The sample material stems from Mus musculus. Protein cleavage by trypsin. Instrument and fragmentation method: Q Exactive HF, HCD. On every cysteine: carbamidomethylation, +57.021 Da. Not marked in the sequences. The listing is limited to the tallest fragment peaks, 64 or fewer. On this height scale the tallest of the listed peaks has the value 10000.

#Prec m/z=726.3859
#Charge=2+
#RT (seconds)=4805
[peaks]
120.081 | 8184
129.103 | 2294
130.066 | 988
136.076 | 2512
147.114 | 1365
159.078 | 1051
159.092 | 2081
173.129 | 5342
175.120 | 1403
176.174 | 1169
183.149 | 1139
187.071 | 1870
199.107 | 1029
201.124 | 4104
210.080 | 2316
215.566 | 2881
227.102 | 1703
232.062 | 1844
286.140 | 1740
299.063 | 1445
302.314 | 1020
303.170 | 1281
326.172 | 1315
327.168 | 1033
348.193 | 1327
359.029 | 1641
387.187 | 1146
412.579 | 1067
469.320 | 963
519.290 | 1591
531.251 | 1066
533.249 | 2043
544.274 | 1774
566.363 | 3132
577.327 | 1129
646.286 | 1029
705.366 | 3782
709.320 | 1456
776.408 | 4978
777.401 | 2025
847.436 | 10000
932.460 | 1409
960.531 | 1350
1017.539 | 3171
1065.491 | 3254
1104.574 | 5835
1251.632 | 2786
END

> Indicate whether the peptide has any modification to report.
Modifications to report: none.

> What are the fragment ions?
120.081 (immonium F) | 159.092 (immonium W) | 173.129 (a2) | 175.120 (y1) | 201.124 (b2) | 348.193 (b3) | 519.290 (y5) | 544.274 (y11-NH3 2+) | 705.366 (y6) | 776.408 (y7) | 847.436 (y8) | 960.531 (y9) | 1017.539 (y10) | 1104.574 (y11) | 1251.632 (y12)

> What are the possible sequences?
SIFSGIAAWSSVAR 0.99

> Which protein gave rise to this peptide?
Metadherin (Mtdh, F6ZSG0), residues 105 to 118.

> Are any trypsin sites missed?
No site was missed.

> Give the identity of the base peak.
At m/z 847.436 the ion is y8, which denotes the last 8 residues (AAWSSVAR), charge 1+.

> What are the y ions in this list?
y1, y5, y6, y7, y8, y9, y10, y11 and y12.